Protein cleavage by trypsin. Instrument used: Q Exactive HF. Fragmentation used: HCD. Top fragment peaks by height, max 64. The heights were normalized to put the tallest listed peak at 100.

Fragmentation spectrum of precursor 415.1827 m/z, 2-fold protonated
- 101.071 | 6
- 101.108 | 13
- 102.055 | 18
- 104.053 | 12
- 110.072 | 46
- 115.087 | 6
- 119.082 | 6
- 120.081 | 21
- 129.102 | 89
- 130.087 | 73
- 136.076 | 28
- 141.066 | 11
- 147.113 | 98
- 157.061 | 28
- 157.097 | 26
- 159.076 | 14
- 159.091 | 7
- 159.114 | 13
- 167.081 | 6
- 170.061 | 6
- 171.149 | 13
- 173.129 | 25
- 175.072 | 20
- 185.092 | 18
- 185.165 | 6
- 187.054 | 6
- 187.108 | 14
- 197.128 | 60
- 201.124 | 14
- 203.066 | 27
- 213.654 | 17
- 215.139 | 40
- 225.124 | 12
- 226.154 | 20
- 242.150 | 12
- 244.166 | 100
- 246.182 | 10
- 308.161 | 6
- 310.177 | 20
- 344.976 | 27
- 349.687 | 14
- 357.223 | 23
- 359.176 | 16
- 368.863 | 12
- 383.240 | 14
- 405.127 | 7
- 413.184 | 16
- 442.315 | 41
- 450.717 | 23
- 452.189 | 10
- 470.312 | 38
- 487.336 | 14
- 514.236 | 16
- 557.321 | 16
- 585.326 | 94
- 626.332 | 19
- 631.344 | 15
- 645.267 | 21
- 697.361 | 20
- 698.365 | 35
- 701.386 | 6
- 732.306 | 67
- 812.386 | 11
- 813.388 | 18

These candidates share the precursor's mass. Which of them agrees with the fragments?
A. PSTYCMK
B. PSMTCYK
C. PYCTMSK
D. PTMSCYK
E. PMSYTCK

B, i.e. PSMTCYK.

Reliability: 0.99
Fragment assignments: {"147.113": "y1+", "310.177": "y2+", "413.184": "y3+", "514.236": "y4+", "645.267": "y5+", "732.306": "y6+", "185.092": "b2+", "129.102": "y1-H2O+", "130.087": "y1-NH3+", "167.081": "b2-H2O+", "157.097": "a2+", "101.108": "imm(K)", "104.053": "imm(M)", "136.076": "imm(Y)"}